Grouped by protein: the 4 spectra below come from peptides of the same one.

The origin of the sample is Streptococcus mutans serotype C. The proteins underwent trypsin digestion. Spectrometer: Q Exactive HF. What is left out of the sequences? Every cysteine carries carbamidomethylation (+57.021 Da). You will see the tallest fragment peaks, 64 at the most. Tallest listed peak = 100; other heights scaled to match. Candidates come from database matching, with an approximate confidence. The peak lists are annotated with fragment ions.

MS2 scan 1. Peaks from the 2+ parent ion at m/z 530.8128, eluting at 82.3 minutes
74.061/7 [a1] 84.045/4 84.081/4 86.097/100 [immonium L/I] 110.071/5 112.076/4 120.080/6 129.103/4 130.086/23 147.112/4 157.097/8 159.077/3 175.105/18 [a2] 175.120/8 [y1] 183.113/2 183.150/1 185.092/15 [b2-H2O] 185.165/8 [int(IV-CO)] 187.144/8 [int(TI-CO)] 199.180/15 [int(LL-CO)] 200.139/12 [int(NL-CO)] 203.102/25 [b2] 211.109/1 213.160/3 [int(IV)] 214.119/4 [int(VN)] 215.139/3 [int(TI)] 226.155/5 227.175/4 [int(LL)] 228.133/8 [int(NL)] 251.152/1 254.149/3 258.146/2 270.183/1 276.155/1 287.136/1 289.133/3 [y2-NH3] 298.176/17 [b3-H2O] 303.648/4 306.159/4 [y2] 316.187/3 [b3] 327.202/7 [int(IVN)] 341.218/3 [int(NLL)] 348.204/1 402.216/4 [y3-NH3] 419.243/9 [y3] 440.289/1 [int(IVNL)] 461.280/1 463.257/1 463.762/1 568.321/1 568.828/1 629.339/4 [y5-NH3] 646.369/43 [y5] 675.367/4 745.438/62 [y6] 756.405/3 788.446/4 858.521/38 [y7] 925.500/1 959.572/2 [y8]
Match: TTIVNLLMR
Reliability: 0.99

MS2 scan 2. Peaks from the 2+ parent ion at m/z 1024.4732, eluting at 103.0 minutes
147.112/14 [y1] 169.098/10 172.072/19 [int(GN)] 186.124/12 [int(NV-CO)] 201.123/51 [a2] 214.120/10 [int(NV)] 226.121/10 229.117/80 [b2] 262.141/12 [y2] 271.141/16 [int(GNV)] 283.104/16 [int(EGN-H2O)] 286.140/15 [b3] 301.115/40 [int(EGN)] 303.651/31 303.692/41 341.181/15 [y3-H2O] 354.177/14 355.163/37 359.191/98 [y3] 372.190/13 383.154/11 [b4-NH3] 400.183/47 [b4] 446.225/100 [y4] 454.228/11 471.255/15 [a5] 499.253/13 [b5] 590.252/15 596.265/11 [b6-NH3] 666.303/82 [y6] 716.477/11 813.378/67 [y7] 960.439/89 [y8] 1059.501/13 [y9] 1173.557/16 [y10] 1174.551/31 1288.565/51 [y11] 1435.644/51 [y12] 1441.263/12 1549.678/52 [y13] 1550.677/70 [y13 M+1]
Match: VEGNVNFDNVFFGYSPDK
Reliability: 0.99

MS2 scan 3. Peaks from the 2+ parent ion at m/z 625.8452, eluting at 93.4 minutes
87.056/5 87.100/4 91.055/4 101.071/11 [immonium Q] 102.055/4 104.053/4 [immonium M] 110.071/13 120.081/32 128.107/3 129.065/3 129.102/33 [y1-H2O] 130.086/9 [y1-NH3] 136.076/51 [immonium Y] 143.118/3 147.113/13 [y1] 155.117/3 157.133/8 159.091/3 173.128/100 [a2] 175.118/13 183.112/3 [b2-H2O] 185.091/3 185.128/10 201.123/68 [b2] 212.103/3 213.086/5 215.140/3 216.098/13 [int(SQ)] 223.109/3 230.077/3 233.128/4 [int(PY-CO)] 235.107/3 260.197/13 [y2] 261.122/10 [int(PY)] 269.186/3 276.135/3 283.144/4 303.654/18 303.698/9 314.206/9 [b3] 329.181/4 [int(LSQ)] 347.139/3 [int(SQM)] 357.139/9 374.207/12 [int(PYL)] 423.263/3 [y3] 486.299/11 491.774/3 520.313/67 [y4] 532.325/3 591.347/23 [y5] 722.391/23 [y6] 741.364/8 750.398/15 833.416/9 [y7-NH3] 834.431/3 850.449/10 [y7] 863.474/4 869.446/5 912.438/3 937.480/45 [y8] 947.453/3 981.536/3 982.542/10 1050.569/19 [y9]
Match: SLLSQMAPYLK
Reliability: 0.99

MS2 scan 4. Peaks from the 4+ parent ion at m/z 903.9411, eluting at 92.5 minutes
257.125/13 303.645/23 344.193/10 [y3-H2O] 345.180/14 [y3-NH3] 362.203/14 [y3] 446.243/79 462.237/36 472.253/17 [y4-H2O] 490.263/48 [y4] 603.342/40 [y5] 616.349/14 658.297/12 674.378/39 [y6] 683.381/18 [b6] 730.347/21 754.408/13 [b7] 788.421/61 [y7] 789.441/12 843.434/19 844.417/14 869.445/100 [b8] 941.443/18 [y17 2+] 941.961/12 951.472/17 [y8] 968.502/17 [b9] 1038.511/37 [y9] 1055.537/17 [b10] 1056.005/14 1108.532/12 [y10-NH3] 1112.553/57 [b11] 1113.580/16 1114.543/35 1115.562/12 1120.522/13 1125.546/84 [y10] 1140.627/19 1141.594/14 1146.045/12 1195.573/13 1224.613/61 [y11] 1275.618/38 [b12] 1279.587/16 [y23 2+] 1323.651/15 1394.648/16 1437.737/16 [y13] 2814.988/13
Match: KQQANLADVSGYVEEVYSGHNVVSSYNAIQQSK
Reliability: 0.99

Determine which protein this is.
ABC transporter ATP-binding protein (IGS65_003580, A0AAX1K4F0).

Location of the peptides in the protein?
SLLSQMAPYLK (7-17), KQQANLADVSGYVEEVYSGHNVVSSYNAIQQSK (195-227), VEGNVNFDNVFFGYSPDK (340-357), TTIVNLLMR (384-392).

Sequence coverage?
They cover 12% of the protein, 71 of its 584 residues.